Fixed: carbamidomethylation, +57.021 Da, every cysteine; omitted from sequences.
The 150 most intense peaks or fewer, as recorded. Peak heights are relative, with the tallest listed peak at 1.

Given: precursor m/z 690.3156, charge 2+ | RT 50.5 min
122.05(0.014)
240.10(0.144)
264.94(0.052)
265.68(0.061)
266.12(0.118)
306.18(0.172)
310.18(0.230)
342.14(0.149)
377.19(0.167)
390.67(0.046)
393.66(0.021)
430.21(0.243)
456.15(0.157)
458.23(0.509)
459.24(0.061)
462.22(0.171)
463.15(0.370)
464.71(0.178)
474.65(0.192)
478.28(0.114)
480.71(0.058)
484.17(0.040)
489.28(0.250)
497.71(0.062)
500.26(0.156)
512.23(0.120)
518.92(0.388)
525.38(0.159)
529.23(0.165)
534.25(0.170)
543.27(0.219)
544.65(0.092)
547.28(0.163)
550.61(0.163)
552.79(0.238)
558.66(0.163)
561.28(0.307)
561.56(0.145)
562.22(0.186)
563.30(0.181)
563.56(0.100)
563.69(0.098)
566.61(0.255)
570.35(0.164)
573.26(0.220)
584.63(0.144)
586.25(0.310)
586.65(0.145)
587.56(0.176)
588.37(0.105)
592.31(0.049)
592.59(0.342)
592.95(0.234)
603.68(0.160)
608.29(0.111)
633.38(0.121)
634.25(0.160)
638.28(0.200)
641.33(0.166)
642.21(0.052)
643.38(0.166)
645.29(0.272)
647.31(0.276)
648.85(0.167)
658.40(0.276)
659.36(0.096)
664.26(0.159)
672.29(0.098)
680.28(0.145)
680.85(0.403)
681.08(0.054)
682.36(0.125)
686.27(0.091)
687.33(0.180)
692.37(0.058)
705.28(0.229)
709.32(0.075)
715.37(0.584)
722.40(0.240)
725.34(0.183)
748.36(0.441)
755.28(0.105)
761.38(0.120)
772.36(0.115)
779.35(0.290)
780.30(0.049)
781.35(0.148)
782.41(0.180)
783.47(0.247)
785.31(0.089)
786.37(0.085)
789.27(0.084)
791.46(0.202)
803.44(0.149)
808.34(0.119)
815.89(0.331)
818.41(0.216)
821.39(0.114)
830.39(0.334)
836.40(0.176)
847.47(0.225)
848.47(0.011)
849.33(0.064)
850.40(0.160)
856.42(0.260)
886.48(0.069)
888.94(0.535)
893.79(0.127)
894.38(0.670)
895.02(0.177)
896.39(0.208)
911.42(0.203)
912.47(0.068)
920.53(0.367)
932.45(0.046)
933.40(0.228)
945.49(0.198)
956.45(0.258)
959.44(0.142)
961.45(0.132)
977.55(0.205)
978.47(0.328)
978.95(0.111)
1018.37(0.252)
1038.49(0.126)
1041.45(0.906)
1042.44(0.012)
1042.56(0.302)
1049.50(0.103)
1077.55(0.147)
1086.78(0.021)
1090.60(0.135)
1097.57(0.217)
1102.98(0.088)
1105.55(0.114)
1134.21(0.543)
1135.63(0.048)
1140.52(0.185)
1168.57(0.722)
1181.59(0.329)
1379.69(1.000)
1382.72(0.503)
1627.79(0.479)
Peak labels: 462.22 [y(4)]; 561.28 [y(5)]; 779.35 [y(7)]; 894.38 [y(8)]; 1041.45 [y(9)]; 1140.52 [y(10)]; 240.10 [b(2)]; 672.29 [b(6)]; 543.27 [y(5)-H2O]; 512.23 [y(9)-H2O++]
Leading candidate: [Gln->pyro-Glu]-QQVFDAM[Oxidation]VEEGK
Conf.: probable
Modifications: cyclisation to pyroglutamate on the N-terminus and oxidation on M7; Formula: C59H90N14O22S; Calculated monoisotopic mass: 1378.6075 Da; Share of listed intensity explained: 11%; Bond coverage: 7 of 11; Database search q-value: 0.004; Order not shown by the fragments: Q1-Q2, E9-K12

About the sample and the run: The proteins underwent trypsin digestion. Spectrometer: timsTOF Pro.